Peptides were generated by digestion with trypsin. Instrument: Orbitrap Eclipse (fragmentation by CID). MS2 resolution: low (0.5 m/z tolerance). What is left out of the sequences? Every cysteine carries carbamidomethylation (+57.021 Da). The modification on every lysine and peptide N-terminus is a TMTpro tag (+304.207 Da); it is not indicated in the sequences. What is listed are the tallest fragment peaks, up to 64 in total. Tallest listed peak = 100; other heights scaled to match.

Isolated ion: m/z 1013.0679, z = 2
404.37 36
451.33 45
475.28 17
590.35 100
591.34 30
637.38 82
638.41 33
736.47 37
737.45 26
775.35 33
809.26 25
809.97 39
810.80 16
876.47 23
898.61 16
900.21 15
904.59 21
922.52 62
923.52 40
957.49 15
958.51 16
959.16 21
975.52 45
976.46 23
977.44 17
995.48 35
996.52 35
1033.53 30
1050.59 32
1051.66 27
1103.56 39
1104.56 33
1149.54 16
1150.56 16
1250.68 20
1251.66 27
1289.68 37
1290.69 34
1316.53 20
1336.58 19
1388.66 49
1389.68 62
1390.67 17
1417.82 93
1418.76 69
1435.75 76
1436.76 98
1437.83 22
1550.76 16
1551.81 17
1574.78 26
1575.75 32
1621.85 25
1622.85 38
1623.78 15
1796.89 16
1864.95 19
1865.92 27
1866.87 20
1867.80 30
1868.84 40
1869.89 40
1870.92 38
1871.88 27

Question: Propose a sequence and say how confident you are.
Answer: {"VADGQTVQGEVWK": 0.99}

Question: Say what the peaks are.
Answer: 404.37 b1; 451.33 y1; 475.28 b2; 590.35 b3; 591.34 b3 isotope; 637.38 y2; 638.41 y2 isotope; 736.47 y3; 775.35 b5; 876.47 b6; 904.59 y5-18; 922.52 y5; 923.52 y5 isotope; 957.49 b7-18; 958.51 b7-17; 975.52 b7; 976.46 b7 isotope; 1033.53 y6-17; 1050.59 y6; 1051.66 y6 isotope; 1103.56 b8; 1104.56 b8 isotope; 1149.54 y7; 1250.68 y8; 1289.68 b10; 1290.69 b10 isotope; 1388.66 b11; 1435.75 y10; 1550.76 y11; 1551.81 y11 isotope; 1574.78 b12; 1621.85 y12